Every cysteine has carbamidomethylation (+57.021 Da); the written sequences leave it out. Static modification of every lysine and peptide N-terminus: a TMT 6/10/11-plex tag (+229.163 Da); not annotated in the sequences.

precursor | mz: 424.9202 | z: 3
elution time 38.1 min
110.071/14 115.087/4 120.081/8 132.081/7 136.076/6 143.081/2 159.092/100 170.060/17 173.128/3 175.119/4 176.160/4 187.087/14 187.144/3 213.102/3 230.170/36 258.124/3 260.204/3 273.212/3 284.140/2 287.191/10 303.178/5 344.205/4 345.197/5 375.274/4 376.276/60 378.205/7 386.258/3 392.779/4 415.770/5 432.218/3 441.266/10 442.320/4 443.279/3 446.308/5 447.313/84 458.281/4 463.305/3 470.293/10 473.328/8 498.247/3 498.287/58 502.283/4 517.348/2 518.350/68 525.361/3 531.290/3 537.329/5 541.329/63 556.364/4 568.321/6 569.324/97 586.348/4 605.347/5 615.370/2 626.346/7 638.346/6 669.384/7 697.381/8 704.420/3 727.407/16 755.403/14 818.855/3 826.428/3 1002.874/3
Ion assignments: 376.276 [y1 +K], 447.313 [y2 +A], 518.350 [y3 +A], 287.191 [b1 +G], 441.266 [b3 +PG], 498.287 [b4 +G], 569.324 [b5 +A], 755.403 [b6 +W], 344.205 [y4-NH3^2+], 470.293 [a4], 541.329 [a5], 727.407 [a6], 115.087 [int. AA-CO], 143.081 [int. AA], 258.124 [int. AW], 159.092 [imm W], 230.170 [intact tag]
Sequences that fit:
  GPGGAWAAK (0.99)
Modified residues: only the fixed ones
Chemical formula: C53[13C]8H95N13[15N]2O14
Error: -0.3 ppm
Cleavages seen: 7 of 8
Observed mass: 1271.739 Da
Stretches of unproven order: P2-G3

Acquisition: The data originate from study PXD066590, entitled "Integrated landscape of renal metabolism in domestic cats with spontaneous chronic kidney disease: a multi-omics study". Sample organism: Felis catus. The sample: material: kidney medulla. Proteolysis: trypsin. Data acquired on Orbitrap Fusion Lumos.